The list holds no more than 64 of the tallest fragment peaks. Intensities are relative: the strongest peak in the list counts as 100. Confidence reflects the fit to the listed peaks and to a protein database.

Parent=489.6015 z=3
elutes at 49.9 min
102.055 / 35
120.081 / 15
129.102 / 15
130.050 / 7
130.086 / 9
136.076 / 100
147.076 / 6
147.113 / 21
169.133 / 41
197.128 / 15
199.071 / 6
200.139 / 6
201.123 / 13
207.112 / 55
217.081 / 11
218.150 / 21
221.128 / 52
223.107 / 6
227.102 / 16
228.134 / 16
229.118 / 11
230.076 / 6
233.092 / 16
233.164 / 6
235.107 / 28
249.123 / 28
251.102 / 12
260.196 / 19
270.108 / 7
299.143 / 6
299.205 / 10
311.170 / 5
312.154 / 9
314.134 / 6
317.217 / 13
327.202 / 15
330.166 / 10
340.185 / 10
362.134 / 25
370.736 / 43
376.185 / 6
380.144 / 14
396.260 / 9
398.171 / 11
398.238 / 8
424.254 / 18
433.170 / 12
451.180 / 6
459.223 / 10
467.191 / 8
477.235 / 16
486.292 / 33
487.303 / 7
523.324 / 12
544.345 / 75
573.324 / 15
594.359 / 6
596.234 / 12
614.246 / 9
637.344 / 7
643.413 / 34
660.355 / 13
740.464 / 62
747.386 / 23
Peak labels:
| m/z | ion |
|---|---|
| 147.113 | y1 +K |
| 218.150 | y2 +A |
| 317.217 | y3 +V |
| 544.345 | y6 +GGL |
| 643.413 | y7 +V |
| 740.464 | y8 +P |
| 370.736 | y8^2 |
| 235.107 | b2 +AY |
| 398.171 | b3 +Y |
| 614.246 | b5 +SE |
| 129.102 | y1-H2O |
| 130.086 | y1-NH3 |
| 200.139 | y2-H2O |
| 201.123 | y2-NH3 |
| 299.205 | y3-H2O |
| 467.191 | b4-H2O |
| 596.234 | b5-H2O |
| 207.112 | a2 |
| 169.133 | internal PV-CO |
| 197.128 | internal PV |
| 199.071 | internal SE-H2O |
| 217.081 | internal SE |
| 223.107 | internal YS-CO |
| 228.134 | internal GGL |
| 233.092 | internal YS-H2O |
| 251.102 | internal YS |
| 311.170 | internal PVGG |
| 312.154 | internal SEI-H2O |
| 327.202 | internal VGGL |
| 330.166 | internal SEI |
| 340.185 | internal EIP |
| 362.134 | internal YSE-H2O |
| 380.144 | internal YSE |
| 424.254 | internal PVGGL |
| 523.324 | internal PVGGLV |
| 102.055 | immonium E |
| 136.076 | immonium Y |
Plausible peptides:
1) AYYSEIPVGGLVAK - near certain, 99%
Molecular formula: C69H107N15O20; Calculated mass: 1465.7817 Da; Mass error: +0.7 ppm; Matched intensity: 70%; Backbone bonds with an ion: 9 of 13; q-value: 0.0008; Organism: Saccharomyces cerevisiae; Cleavage: one end was not made by the enzyme

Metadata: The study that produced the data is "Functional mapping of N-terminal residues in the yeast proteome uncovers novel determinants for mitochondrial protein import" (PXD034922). Sample source (organism): Saccharomyces cerevisiae. Recorded for this sample: strain: BY4741; material: cells; genotype: ARD1-protein A tagged; treatment: bait Ard1p (NatA); extract: IgG affinity purification of translating ribosomes (sel-TRAP). Proteolytic enzyme: trypsin. Spectra from Q Exactive, fragmentation method HCD.